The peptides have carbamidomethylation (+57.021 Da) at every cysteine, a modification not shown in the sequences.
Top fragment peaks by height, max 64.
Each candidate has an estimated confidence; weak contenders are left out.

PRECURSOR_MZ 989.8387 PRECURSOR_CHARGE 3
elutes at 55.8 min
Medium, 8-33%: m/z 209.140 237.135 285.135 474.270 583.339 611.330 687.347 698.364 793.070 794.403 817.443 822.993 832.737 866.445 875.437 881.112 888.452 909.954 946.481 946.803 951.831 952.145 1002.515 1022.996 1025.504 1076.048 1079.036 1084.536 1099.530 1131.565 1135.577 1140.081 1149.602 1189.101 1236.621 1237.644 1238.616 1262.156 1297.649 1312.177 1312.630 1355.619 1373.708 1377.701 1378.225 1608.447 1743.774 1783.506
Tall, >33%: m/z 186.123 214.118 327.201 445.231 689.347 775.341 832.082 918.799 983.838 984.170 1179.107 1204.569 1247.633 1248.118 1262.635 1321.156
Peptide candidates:
1) NVLFHSLLNLAQEDHSFNAKPFPSEL, firm
Mods: none | Chemical formula: C136H203N35O40 | Error: +0.5 ppm | Explained intensity: 64% | Residues the ladder does not order: L8-D14, N18-A19, P21-F22, P23-L26
Peak labels: 445.231 is y4, 689.347 is y6, 817.443 is y7, 1002.515 is y9, 1149.602 is y10, 1236.621 is y11, 1373.708 is y12, 687.347 is y12++, 1079.036 is y19++, 1135.577 is y20++, 1179.107 is y21++, 1247.633 is y22++, 1321.156 is y23++, 881.112 is y23+++, 1377.701 is y24++, 918.799 is y24+++, 951.831 is y25+++, 214.118 is b2, 327.201 is b3, 474.270 is b4, 611.330 is b5, 698.364 is b6, 866.445 is b15++, 909.954 is b16++, 1076.048 is b19++, 1140.081 is b20++, 1262.156 is b22++, 1131.565 is y10-H2O, 1238.616 is y22-H2O++, 1312.630 is y23-NH3++, 186.123 is a2, 583.339 is a5, 983.838 is prec-H2O+++, 984.170 is prec-NH3+++, 285.135 is internal-FH

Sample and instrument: The sample: run type: standard. Fragmentation was carried out by HCD. Sample: chemically synthesised peptides.